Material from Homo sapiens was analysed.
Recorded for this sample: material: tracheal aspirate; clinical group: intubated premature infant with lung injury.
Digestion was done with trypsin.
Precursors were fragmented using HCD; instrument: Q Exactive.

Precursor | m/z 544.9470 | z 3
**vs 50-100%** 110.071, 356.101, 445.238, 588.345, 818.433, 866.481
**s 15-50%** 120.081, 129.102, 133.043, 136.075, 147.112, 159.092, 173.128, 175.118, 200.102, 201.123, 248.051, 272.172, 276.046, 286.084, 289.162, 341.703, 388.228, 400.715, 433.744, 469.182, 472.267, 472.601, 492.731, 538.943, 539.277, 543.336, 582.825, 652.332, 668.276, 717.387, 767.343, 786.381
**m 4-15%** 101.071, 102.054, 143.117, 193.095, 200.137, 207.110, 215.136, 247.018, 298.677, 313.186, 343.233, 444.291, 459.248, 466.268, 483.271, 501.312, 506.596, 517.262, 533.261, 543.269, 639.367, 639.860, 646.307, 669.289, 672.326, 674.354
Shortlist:
1. DCHLAQVPSHTVVAR - near certain
Molecular formula: C69H113N23O21S
Intensity explained: 35%
Species: Homo sapiens
Observed mass: 1631.819 Da
Order not shown by the fragments: D1-C2, A5-Q6, P8-S9, H10-T11, V12-A14
Peaks accounted for:
175.118,y(1)
444.291,y(4)
341.703,y(6)²⁺
866.481,y(8)
433.744,y(8)²⁺
582.825,y(11)²⁺
639.367,y(12)²⁺
472.267,y(13)³⁺
356.101,b(3)
469.182,b(4)
668.276,b(6)
767.343,b(7)
538.943,precursor-H2O³⁺
313.186,internal LAQ
101.071,Q immonium
110.071,H immonium
472.601,y(13)³⁺+i
539.277,precursor-H2O³⁺+i